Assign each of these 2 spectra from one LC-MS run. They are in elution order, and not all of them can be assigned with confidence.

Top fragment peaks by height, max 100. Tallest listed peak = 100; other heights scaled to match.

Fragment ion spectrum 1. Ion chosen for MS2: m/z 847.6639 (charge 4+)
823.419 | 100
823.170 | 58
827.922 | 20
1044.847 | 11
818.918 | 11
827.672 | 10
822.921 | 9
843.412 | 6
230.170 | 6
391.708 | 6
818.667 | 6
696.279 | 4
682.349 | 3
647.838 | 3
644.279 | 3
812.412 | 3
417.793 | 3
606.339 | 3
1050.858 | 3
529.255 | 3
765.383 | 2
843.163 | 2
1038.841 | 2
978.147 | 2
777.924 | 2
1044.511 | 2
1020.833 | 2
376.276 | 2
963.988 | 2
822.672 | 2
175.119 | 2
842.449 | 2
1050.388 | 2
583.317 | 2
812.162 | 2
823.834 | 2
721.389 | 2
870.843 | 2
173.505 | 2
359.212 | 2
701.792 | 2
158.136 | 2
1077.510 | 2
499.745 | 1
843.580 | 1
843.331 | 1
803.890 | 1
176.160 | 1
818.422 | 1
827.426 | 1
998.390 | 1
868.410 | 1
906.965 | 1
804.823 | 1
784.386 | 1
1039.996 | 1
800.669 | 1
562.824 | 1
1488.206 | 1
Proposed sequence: [TMT6plex]-ETTC[Carbamidomethyl]SK[TMT6plex]ES[Phospho]NEELTESC[Carbamidomethyl]ETK[TMT6plex]K[TMT6plex] via the M+1 peak - low
Interpreted peaks: tag ion 230.170, b1 359.212, y1 376.276, y3++ 417.793, b6++ 583.317, b7++ 647.838, b8-H3PO4++ 682.349, b10-H3PO4++ 803.890, parent-H3PO4++++ 822.921, parent-H3PO4++++ iso1 823.170, parent-H3PO4++++ iso2 823.419, parent-NH3++++ 843.163, parent-NH3++++ iso1 843.412, b11-H3PO4++ 868.410, b14-H3PO4++ 1039.996

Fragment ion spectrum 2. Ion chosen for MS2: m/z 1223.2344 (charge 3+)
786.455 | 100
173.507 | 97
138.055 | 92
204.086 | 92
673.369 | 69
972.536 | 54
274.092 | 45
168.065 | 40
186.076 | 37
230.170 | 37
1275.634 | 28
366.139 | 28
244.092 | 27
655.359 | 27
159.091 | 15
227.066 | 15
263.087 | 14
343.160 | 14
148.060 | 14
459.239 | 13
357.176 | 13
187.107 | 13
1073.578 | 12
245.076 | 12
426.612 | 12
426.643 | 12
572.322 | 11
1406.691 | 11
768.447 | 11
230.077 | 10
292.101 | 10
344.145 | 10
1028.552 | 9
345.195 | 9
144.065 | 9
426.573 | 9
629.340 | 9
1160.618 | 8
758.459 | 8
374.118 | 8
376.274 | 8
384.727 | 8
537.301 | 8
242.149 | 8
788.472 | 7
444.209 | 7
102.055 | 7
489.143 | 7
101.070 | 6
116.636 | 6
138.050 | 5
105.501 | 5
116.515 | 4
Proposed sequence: [TMT6plex]-DNLTLWTSDMQGDGEEQNK[TMT6plex]EALQDVEDE - fairly high
Calculated mass: 3666.6885 Da
Interpreted peaks: imm. Q 101.070, imm. E 102.055, y1 148.060, imm. W 159.091, int(GDG) 230.077, tag ion 230.170, y2-H2O 245.076, y2 263.087, int(QDV) 343.160, int(DVE) 344.145, b1 345.195, int(LQD) 357.176, y3-H2O 374.118, b2 459.239, b3 572.322, b4-H2O 655.359, b4 673.369, a5 758.459, b5-H2O 768.447, b5 786.455, b6 972.536, b7 1073.578, b8 1160.618, b9 1275.634, b10 1406.691

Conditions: This one is from Homo sapiens. SDS lysis of frozen tumour tissue, pooling per subgroup, trypsin digestion, TMT 4-plex labelling, basic pH RP fractionation into 12 fractions, TiO2 phosphopeptide enrichment; nanoLC-MS/MS on Orbitrap Fusion/Velos, HCD, data-dependent. Conditions of this sample: material: pituitary tumour tissue; clinical group: non-functioning pituitary tumour; extract: TiO2 phosphopeptide enrichment; tmt channels: non-invasive/non-recurrent (126), invasive (127, 129), recurrent (130); fraction: bRPLC fraction 11. Proteolysis: trypsin. Ions fragmented via HCD.